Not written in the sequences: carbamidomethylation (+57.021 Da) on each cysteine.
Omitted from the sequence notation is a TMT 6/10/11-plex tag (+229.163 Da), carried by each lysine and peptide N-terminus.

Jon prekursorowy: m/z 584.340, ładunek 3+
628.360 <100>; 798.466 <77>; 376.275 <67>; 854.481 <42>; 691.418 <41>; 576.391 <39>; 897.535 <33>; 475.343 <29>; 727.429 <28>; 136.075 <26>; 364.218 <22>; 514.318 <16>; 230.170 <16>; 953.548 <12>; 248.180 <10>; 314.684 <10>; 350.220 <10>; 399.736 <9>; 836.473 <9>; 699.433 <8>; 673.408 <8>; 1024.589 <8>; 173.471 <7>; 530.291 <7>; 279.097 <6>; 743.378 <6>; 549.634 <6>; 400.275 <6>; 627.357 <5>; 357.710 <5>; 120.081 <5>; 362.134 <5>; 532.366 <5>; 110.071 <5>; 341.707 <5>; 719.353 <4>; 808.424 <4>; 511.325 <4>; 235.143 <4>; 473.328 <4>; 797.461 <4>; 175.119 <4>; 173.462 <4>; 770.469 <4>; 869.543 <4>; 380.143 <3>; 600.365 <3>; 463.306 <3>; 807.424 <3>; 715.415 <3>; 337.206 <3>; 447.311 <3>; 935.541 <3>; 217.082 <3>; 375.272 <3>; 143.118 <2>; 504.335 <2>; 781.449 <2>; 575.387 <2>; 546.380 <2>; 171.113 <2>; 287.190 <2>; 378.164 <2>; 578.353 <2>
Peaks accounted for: y1 (376.28); y2 (475.34); y3 (576.39); y4 (691.42); y5 (854.48); y6 (953.55); y7 (1024.59); b1 (287.19); b2 (400.28); b3 (514.32); b4 (628.36); b5 (727.43); b6 (798.47); b7 (897.54); y4-H2O (673.41); y4-H2O 2+ (337.21); y5-H2O (836.47); y6-H2O (935.54); a4 (600.37); a5 (699.43); a6 (770.47); a7 (869.54); internal-VA-CO (143.12); internal-VA (171.11); internal-DT (217.08); internal-YD (279.10); internal-YDT-H2O (362.13); internal-VYD (378.16); internal-YDT (380.14); immonium Y (136.08); tag ion (230.17)
Peptide: GLNNVAVYDTVK
Reliability: near certain, 99%
Modified residues: only the fixed ones; Chemical formula: C73[13C]8H133N17[15N]2O23; Matched intensity: 78%; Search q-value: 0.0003; Organism: Chaetomium thermophilum; Order taken from the database: none

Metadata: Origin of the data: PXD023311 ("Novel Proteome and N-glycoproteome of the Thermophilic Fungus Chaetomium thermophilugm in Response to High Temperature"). Sampled organism(s): Thermochaetoides thermophila. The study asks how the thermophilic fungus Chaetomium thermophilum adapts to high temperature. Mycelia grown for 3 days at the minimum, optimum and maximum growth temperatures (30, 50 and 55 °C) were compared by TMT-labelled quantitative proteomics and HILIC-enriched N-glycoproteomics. Conditions of this sample: strain: CGMCC 3.17990; material: mycelium; medium: CCM medium; time: 3 days growth; temperature: 30, 50 and 55 °C mixed in one TMT set; fraction: 8. The proteins had been digested by trypsin. The instrument in this experiment was Q Exactive Plus; ions were fragmented by HCD.